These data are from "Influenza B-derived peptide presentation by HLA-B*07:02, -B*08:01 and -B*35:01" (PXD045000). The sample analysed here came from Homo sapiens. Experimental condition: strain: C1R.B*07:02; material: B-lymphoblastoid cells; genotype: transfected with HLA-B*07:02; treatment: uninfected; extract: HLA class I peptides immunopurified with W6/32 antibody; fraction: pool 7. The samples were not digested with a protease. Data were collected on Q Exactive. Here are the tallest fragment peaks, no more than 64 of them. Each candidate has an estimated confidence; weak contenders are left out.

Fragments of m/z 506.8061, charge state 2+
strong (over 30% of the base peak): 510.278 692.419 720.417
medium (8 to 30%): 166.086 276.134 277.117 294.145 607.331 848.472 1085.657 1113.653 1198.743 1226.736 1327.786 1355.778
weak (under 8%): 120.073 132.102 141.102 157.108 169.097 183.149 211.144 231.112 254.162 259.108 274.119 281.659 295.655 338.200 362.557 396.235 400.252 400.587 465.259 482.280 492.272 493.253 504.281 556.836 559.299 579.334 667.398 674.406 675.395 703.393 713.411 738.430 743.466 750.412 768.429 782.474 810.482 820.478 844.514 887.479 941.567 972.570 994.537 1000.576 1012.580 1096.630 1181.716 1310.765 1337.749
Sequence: APTLQKEIL
Estimated confidence: 90%
Modified residues: none
Theoretical neutral mass: 1011.5964 Da
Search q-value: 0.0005
Protein: Centromere protein Q (CENPQ, Q7L2Z9)
Order not fixed by the main ion series: L4-E7
Ions assigned: 132.102: y1; 141.102: a2; 169.097: b2; 743.466: y6; 750.412: b7-H2O; 768.429: b7; 844.514: y7; 941.567: y8
Probable co-eluting peptide: RPAANPIQF, 2+, precursor 507.28. Ions: 166.086: y1; 254.162: b2; 294.145: y2; 396.235: b4; 504.281: y4; 510.278: b5; 607.331: b6; 720.417: b7; 848.472: b8